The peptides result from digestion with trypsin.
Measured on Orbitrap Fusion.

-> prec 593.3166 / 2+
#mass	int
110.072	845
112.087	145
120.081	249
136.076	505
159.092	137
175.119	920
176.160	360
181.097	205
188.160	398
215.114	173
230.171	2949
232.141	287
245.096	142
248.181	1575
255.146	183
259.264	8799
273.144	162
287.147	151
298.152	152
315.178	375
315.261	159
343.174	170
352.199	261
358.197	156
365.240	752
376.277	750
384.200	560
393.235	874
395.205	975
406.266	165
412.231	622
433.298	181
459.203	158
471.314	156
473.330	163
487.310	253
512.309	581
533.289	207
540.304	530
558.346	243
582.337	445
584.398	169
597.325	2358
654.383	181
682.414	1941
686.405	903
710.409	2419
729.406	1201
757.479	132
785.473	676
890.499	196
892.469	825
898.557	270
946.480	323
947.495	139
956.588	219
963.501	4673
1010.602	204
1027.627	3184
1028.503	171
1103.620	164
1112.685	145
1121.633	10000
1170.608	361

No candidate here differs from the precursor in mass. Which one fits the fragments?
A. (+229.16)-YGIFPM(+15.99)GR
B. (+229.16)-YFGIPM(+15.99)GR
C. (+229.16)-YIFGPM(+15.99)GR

It's B: (+229.16)-YFGIPM(+15.99)GR.

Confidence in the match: 99%
Explained peaks:
112.087 immonium R-NH3
120.081 immonium F
136.076 immonium Y
175.119 y1+
215.114 y2-NH3+
230.171 intact tag
232.141 y2+
315.178 y3-CH4SO+
365.240 a1+
393.235 b1+
412.231 y4-CH4SO+
459.203 y4-NH3+
512.309 a2+
540.304 b2+
582.337 y6-CH4SO+
597.325 b3+
682.414 a4+
710.409 b4+
729.406 y7-CH4SO+
890.499 b6-CH4SO+